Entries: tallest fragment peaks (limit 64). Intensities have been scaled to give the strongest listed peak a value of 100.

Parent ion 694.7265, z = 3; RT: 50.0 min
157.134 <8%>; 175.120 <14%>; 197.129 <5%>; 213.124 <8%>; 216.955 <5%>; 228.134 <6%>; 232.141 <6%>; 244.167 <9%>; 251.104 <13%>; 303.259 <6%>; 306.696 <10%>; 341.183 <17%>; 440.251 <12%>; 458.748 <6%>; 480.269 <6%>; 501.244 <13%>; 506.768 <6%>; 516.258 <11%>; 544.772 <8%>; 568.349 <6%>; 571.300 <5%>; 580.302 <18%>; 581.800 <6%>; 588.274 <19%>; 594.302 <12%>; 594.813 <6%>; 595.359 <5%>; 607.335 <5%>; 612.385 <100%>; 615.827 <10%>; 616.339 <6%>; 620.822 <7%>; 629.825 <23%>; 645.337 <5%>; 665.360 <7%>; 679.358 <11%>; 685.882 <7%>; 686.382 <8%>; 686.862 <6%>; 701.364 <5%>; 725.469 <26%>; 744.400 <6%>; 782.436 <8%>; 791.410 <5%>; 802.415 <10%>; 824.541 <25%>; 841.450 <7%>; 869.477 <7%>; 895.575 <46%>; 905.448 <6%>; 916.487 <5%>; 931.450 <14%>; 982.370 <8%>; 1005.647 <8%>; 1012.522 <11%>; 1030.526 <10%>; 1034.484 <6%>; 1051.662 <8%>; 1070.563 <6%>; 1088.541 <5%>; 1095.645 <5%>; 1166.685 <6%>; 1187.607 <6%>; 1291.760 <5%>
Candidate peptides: {"TTRKEQTADGVAVIPVLQR": 0.99}
Modified residues: none
Intensity explained: 52%
Cleavages seen: 10 of 18
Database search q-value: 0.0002
Precursor neutral mass: 2081.158 Da
Identified fragments: y1 +R = 175.120, y5 = 612.385, y5²⁺ = 306.696, y6 +I = 725.469, y7 +V = 824.541, y8 +A = 895.575, y10 +GV = 1051.662, y11 +D = 1166.685, b5 = 616.339, b6 +Q = 744.400, b8 +TA = 916.487, b8²⁺ = 458.748, b9²⁺ +D = 516.258, b10 +G = 1088.541, b10²⁺ = 544.772, b11 +V = 1187.607, b11²⁺ = 594.302, b12²⁺ +A = 629.825, b13²⁺ +V = 679.358, y5-NH3 = 595.359, b12-H2O²⁺ = 620.822, int PV = 197.129, int GVA = 228.134

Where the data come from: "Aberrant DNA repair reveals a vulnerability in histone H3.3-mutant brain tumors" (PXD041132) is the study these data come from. The sample is from Homo sapiens. The sample: strain: U2OS; material: cells (histone gel bands from total extract). Protease: trypsin. The instrument was Q Exactive HF, and the fragmentation method was HCD.